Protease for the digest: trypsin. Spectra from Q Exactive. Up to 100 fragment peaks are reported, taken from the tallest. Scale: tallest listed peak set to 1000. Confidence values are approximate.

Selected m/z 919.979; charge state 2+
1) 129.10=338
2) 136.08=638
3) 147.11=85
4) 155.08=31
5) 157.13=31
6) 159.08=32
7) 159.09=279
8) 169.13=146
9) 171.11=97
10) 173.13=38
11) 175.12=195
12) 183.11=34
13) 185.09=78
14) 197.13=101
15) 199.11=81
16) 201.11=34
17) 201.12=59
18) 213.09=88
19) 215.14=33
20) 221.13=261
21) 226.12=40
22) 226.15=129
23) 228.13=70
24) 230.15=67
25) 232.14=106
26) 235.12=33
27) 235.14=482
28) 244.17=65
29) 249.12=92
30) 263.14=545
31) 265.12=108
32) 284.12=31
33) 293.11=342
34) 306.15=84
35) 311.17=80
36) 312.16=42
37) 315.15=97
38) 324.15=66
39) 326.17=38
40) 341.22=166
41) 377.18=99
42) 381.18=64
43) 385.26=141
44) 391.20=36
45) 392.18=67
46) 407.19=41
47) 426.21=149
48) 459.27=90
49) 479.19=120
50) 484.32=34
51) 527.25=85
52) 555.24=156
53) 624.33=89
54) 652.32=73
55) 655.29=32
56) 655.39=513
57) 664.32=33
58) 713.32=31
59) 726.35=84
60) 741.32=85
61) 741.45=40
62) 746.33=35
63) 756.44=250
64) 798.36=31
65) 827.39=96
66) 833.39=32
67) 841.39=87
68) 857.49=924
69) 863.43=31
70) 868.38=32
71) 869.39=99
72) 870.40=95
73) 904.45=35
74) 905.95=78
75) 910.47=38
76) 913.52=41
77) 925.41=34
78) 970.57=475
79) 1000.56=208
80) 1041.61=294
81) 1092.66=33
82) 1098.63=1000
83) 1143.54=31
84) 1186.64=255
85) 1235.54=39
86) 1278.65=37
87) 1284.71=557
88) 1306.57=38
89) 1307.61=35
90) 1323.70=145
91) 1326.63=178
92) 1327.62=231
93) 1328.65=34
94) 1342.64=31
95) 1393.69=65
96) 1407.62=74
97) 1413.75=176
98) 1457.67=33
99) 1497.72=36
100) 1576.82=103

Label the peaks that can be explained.
y1 +R 175.12
y2 +G 232.14
y4 +NL 459.27
y6 +PV 655.39
y7 +T 756.44
y8 +T 857.49
y9 +I 970.57
y10 +A 1041.61
y11 +G 1098.63
y12 +W 1284.71
y13 +E 1413.75
y14 +Y 1576.82
b2 +YV 263.14
b3 +Y 426.21
b4 +E 555.24
b5 +W 741.32
b7 +GA 869.39
a2 235.14
a4 527.25
a7 841.39
int. PV-CO 169.13
int. LG 171.11
int. PV 197.13
int. TP 199.11
int. IT 215.14
int. NL 228.13
int. YE-CO 265.12
int. YE 293.11
int. PVN 311.17
int. WGA 315.15
int. YEW 479.19
imm Y 136.08
imm W 159.09

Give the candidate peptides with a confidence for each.
YVYEWGAITTPVNLGR
Conf.: 0.99

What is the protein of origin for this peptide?
PilG (pilG, O30384), residues 117 to 132.